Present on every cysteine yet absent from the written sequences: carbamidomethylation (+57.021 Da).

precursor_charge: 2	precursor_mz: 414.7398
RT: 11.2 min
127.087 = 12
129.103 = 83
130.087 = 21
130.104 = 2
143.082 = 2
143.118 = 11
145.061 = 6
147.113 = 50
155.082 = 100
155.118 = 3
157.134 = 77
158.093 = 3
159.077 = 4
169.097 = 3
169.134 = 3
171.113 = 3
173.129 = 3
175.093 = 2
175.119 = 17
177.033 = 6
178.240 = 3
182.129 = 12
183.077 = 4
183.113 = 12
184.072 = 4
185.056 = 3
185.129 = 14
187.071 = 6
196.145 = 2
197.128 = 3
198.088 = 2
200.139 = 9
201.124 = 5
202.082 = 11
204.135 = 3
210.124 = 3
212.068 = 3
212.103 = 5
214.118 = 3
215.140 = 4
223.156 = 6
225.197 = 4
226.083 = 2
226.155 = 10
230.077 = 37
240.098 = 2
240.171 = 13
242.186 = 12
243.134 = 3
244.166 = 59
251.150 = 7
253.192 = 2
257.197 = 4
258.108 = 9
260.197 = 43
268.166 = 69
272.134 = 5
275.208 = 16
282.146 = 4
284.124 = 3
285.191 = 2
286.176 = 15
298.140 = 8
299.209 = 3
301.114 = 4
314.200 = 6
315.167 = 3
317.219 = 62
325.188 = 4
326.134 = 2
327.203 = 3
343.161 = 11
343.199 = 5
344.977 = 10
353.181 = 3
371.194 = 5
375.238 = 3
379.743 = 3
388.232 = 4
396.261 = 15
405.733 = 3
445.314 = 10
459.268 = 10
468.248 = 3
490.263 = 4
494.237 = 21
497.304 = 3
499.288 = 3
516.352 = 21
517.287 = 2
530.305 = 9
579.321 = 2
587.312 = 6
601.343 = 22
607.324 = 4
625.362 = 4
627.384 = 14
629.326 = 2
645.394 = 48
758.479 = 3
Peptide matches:
1. QVAAAVNR (0.90)
PTMs: none
Monoisotopic mass: 827.4613 Da
Error: +4.5 ppm
Explained intensity: 8%
Bond coverage: 5 of 7
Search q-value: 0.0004
Stretches of unproven order: Q1-V2, V6-N7
Fragment assignments:
m/z 158.093: y1-NH3+
m/z 175.119: y1+
m/z 200.139: a2+
m/z 210.124: b2-H2O+
m/z 272.134: y2-NH3+
m/z 282.146: b3-NH3+
m/z 353.181: b4-NH3+
m/z 388.232: y3+
m/z 405.733: prec-H2O++
m/z 459.268: y4+
m/z 530.305: y5+
m/z 601.343: y6+
Another precursor seems to contribute: AIEAGLKK, charge 2, m/z 415.26; its peaks: y1+ 147.113, b2+ 185.129, y2+ 275.208, y4+ 445.314, y5+ 516.352, y6+ 645.394, y7+ 758.479

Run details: Material from Moorella thermoacetica ATCC 39073 was analysed. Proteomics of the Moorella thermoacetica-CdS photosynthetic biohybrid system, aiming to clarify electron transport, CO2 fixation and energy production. Conditions of this sample: strain: ATCC 39073. Enzyme used for proteolysis: trypsin. The fragmentation method was HCD, and the measurements were made on Orbitrap Fusion Lumos.